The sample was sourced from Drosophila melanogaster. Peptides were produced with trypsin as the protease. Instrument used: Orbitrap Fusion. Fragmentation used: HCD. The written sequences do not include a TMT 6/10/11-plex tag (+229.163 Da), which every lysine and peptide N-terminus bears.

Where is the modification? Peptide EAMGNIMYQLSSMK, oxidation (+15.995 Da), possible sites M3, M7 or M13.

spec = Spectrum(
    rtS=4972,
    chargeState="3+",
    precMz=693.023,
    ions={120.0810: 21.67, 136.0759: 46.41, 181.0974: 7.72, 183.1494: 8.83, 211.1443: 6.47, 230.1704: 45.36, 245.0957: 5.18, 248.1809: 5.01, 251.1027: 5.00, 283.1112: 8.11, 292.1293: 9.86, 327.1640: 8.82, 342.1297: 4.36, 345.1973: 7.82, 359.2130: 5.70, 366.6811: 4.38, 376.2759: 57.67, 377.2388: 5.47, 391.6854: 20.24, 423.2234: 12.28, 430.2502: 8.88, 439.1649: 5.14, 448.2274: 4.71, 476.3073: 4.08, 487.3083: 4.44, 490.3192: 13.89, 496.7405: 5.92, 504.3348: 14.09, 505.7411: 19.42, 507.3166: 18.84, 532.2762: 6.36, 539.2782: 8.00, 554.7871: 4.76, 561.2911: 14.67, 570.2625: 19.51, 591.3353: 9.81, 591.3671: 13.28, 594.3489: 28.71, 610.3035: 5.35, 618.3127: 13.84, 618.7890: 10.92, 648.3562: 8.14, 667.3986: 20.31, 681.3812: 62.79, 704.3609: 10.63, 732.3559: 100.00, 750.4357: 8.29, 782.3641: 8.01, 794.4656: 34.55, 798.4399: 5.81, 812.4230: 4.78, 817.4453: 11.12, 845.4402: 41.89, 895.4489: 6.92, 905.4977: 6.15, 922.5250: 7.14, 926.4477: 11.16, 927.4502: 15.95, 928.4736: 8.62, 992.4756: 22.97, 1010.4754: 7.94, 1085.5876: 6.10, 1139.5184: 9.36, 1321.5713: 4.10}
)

The evidence from b3 at 561.2911, b5 at 732.3559 and b6 at 845.4402 fits M7 and not M3. y3 at 594.3489, y4 at 681.3812 and y5 at 794.4656: consistent with M7, not with M13. Modification site M7, peptide EAMGNIM[Oxidation]YQLSSMK.

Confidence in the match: 0.99
Peak annotations:
ion	m/z
y1	376.2759
y2	507.3166
y3	594.3489
y4	681.3812
y5	794.4656
y6	922.5250
y7	1085.5876
b1	359.2130
b2	430.2502
b3	561.2911
b4	618.3127
b5	732.3559
b6	845.4402
b7	992.4756
y6-NH3	905.4977
b7-CH4SO	928.4736
a5	704.3609
a6	817.4453
internal YQ	292.1293
internal M[Oxidation]YQ	439.1649
imm Y	136.0759
tag ion	230.1704